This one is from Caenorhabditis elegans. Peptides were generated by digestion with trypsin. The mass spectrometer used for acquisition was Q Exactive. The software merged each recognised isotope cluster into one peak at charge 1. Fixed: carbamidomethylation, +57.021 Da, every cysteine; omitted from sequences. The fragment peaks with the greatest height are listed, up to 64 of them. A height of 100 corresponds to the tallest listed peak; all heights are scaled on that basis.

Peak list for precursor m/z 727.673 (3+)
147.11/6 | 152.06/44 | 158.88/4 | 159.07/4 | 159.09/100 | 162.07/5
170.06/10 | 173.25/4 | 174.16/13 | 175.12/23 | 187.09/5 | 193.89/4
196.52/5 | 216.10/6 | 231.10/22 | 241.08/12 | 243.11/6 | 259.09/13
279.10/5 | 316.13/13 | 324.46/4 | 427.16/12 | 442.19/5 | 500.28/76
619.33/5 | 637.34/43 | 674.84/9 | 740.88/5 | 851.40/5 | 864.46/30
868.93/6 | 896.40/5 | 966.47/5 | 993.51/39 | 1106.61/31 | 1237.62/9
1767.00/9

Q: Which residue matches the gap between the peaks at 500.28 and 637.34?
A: Difference 137.06, in line with histidine (H) (residue mass 137.06).

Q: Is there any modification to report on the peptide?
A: No, none to report.

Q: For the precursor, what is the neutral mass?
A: 2179.997 Da; that is (m/z − 1.00728) times 3.

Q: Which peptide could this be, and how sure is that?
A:
- EEWEQNQMIEVQHPIDR (confidence 0.99)

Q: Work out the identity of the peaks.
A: [(159.09, "W immonium"), (500.28, "y4"), (637.34, "y5"), (993.51, "y8"), (864.46, "y7"), (175.12, "y1"), (231.10, "a2"), (316.13, "internal EW"), (259.09, "b2"), (241.08, "b2-H2O"), (427.16, "b3-H2O"), (674.84, "y11-NH3++"), (1237.62, "y10"), (868.93, "y14++"), (243.11, "internal QN"), (619.33, "y5-H2O")]

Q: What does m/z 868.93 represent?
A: Identity of m/z 868.93: y14++ - the last 14 residues (EQNQMIEVQHPIDR), charge 2+.

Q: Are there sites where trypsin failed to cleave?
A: No missed cleavages.

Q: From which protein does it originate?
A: Piwi-like protein 1 (prg-1, P90786), residues 113 to 129.